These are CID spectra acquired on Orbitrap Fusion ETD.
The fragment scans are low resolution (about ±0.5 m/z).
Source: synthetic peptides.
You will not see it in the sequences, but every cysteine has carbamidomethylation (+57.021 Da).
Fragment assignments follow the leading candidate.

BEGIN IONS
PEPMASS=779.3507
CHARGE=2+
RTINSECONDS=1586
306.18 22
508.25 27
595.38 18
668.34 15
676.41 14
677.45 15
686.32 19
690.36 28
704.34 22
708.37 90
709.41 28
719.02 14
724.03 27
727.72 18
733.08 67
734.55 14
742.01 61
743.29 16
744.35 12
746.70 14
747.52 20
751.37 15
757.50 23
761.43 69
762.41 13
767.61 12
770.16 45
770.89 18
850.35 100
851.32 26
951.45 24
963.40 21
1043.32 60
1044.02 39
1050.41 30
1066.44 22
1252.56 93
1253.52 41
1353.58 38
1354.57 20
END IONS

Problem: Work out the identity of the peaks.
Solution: 306.18 is y3; 508.25 is b4; 595.38 is b5; 677.45 is b13++; 690.36 is b6-H2O; 704.34 is y7-H2O; 708.37 is b6; 709.41 is b6 isotope; 742.01 is b14++; 751.37 is a7; 761.43 is b7-H2O; 762.41 is b7-H2O isotope; 770.16 is prec-H2O++; 850.35 is y9; 851.32 is y9 isotope; 951.45 is b9; 963.40 is y10; 1050.41 is y11; 1066.44 is b10; 1252.56 is b12; 1253.52 is b12 isotope; 1353.58 is b13; 1354.57 is b13 isotope

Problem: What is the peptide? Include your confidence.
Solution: SKEYSIAGDDSVTEG, probability 99%

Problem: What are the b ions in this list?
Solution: b4, b5, b6, b9, b10, b12, b13 and b14.